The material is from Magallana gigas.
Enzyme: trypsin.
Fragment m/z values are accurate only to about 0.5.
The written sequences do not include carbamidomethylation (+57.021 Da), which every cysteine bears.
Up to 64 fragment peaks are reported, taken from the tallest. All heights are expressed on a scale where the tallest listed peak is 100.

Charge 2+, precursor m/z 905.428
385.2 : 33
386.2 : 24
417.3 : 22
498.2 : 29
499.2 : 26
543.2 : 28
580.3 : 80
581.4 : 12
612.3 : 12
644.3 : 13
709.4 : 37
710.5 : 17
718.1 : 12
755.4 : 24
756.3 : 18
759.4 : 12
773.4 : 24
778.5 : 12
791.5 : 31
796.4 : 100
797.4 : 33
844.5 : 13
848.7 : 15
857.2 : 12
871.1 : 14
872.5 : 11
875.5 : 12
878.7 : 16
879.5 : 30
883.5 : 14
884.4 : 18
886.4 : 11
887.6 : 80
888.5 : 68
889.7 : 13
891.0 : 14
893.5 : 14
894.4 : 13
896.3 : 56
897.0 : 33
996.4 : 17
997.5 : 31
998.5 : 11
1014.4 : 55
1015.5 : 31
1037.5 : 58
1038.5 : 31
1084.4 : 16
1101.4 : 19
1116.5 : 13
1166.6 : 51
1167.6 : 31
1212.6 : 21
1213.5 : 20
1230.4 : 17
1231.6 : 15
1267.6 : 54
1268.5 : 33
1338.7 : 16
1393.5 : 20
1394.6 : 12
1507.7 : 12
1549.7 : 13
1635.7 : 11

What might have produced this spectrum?
DLENATEQLSEYLER
Estimated confidence: firm

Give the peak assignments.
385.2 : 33 unknown
386.2 : 24 unknown
417.3 : 22 y3
498.2 : 29 unknown
499.2 : 26 unknown
543.2 : 28 b5
580.3 : 80 y4
581.4 : 12 y4+i
612.3 : 12 unknown
644.3 : 13 b6
709.4 : 37 y5
710.5 : 17 y5+i
718.1 : 12 unknown
755.4 : 24 b7-18
756.3 : 18 unknown
759.4 : 12 unknown
773.4 : 24 b7
778.5 : 12 y6-18
791.5 : 31 y13^2
796.4 : 100 y6
797.4 : 33 y6+i
844.5 : 13 unknown
848.7 : 15 unknown
857.2 : 12 unknown
871.1 : 14 unknown
872.5 : 11 unknown
875.5 : 12 unknown
878.7 : 16 unknown
879.5 : 30 unknown
883.5 : 14 b8-18
884.4 : 18 b8-17
886.4 : 11 unknown
887.6 : 80 unknown
888.5 : 68 unknown
889.7 : 13 unknown
891.0 : 14 unknown
893.5 : 14 unknown
894.4 : 13 unknown
896.3 : 56 p-18^2
897.0 : 33 unknown
996.4 : 17 b9-18
997.5 : 31 unknown
998.5 : 11 unknown
1014.4 : 55 b9
1015.5 : 31 b9+i
1037.5 : 58 y8
1038.5 : 31 y8+i
1084.4 : 16 b10-17
1101.4 : 19 b10
1116.5 : 13 unknown
1166.6 : 51 y9
1167.6 : 31 y9+i
1212.6 : 21 b11-18
1213.5 : 20 unknown
1230.4 : 17 b11
1231.6 : 15 b11+i
1267.6 : 54 y10
1268.5 : 33 y10+i
1338.7 : 16 y11
1393.5 : 20 b12
1394.6 : 12 b12+i
1507.7 : 12 unknown
1549.7 : 13 unknown
1635.7 : 11 b14

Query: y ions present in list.
y3, y4, y5, y6, y8, y9, y10, y11 and y13.